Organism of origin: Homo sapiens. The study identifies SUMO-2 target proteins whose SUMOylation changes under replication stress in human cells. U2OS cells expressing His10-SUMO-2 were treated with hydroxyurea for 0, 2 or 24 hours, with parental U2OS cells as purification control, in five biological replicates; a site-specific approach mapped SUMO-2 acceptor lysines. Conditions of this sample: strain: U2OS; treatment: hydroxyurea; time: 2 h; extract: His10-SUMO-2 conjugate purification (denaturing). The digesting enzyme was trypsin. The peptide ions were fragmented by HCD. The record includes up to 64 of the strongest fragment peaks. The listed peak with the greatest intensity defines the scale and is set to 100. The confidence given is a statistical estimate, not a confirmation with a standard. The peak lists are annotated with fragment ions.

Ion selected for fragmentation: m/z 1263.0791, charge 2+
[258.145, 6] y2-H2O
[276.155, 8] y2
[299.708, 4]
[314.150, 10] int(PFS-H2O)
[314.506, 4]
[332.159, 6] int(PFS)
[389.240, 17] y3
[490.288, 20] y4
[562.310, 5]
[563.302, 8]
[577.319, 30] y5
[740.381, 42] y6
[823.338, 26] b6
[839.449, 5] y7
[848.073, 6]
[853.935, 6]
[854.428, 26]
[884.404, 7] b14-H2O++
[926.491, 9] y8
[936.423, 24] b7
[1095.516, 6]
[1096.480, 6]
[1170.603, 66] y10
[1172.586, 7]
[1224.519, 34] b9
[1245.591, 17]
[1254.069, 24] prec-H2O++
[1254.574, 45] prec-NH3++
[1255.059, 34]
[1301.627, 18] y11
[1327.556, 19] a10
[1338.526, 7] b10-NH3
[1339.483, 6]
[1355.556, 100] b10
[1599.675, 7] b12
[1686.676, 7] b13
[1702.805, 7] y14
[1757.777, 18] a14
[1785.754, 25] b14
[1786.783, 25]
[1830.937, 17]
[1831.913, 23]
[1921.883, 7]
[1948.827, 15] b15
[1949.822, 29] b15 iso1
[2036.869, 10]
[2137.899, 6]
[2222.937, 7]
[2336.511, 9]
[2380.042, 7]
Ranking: {"EVYRC[+57.0215]DIC[+57.0215]QMPFSVYSTLEK": 0.99}
Modified residues: carbamidomethylation on C5 and carbamidomethylation on C8 | Elemental formula: C110H169N27O35S3 | Calculated mass: 2524.1437 Da | Mass error: -0.0 ppm | Protein match: B-cell lymphoma/leukemia 11B (BCL11B, Q9C0K0) | Protein's organism: Homo sapiens | Neutral mass: 2524.144 Da